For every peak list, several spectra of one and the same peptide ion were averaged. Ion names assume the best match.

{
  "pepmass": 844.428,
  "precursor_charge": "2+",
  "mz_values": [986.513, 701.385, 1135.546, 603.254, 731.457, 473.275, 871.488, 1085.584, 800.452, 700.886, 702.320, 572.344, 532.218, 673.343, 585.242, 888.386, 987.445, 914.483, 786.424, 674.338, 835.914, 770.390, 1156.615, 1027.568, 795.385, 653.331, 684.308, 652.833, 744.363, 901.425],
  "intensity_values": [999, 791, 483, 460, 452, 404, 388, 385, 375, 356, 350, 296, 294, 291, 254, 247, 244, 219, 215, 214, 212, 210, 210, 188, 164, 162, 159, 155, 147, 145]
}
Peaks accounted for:
ion	m/z
y4	473.275
b5	532.218
y5	572.344
b6-H2O	585.242
b6	603.254
b7-H2O	684.308
y6	701.385
b7	702.320
y14++	744.363
y7	800.452
y8	871.488
b9	888.386
y9	986.513
b10	987.445
y10	1085.584
y11	1156.615
Proposed peptides: {"VTESDAVDAVEVALNR": "very strong"}
Modified residues: none; Intensity explained: 63%; Bond coverage: 9 of 15

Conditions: The sample is from Zea mays. These are CID spectra.